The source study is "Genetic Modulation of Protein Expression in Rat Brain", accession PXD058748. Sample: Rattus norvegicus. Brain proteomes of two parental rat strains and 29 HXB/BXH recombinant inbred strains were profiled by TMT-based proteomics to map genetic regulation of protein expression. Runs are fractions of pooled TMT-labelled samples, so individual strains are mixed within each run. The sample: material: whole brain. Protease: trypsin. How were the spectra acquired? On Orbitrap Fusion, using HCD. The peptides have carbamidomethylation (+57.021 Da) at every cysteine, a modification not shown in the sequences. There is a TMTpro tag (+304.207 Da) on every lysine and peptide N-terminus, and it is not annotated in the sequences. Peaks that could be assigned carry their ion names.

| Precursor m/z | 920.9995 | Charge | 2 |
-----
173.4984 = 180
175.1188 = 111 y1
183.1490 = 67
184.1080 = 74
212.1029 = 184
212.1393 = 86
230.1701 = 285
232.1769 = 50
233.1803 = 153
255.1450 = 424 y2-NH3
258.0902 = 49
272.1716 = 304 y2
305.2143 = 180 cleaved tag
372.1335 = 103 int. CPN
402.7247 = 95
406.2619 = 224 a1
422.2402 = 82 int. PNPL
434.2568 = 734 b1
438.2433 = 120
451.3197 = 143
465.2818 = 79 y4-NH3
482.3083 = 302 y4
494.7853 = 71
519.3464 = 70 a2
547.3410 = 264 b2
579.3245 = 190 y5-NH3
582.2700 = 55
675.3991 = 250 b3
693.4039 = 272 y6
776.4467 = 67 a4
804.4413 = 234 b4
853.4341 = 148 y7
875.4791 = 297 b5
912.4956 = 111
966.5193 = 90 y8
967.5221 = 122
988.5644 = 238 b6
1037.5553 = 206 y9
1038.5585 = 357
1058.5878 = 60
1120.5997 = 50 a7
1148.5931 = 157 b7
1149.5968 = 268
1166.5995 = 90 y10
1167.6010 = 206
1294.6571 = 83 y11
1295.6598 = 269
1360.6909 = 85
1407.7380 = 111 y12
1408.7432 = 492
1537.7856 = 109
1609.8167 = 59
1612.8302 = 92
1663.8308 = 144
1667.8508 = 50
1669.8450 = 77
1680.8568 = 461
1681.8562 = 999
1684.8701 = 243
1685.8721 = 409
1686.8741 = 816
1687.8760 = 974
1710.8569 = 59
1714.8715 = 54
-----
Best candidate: ELQEALCPNPLPR
Assignment confidence: 0.99
Mods: only the fixed ones
Theoretical neutral mass: 1839.9838 Da
Precursor error: +0.4 ppm
Intensity explained: 40%
Protein match: Huntingtin-associated protein 1 (Hap1, P54256)
Position in protein: 127-139
Precursor neutral mass: 1839.984 Da